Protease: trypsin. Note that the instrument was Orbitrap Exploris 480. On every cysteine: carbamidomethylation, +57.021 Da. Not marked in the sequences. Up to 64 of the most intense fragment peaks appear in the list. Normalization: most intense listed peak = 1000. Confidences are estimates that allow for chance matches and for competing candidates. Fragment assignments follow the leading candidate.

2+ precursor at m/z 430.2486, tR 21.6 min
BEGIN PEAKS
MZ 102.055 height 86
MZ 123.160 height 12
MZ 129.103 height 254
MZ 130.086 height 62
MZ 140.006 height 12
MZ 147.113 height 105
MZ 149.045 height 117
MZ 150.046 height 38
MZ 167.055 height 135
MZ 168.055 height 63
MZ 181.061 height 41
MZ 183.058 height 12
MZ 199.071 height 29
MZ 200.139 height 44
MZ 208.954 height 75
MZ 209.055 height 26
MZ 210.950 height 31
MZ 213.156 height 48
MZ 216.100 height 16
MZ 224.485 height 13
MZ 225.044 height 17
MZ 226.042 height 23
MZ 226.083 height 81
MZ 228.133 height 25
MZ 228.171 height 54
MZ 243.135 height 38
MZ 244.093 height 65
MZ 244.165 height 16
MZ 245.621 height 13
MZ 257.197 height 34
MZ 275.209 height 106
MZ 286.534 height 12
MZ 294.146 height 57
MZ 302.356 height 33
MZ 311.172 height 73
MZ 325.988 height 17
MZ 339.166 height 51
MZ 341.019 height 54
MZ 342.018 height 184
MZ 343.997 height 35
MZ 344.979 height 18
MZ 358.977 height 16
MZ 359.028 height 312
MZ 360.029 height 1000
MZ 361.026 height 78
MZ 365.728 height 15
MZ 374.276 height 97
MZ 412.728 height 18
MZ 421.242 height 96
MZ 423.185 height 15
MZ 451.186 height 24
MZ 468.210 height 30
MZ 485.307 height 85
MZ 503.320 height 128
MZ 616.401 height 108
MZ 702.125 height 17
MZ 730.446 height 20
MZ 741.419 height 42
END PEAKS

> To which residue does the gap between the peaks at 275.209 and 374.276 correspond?
It works out to 99.067, which fits valine (V) (residue mass 99.068).

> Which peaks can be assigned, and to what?
147.113 → y1
275.209 → y2
374.276 → y3
503.320 → y4
616.401 → y5
730.446 → y6
365.728 → y6^2
244.093 → b2
129.103 → y1-H2O
130.086 → y1-NH3
257.197 → y2-H2O
485.307 → y4-H2O
226.083 → b2-H2O
339.166 → b3-H2O
468.210 → b4-H2O
102.055 → a1
216.100 → a2
421.242 → p-H2O^2

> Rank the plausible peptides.
ENIEVKK
Est. probability: 99%
Other contenders: n/a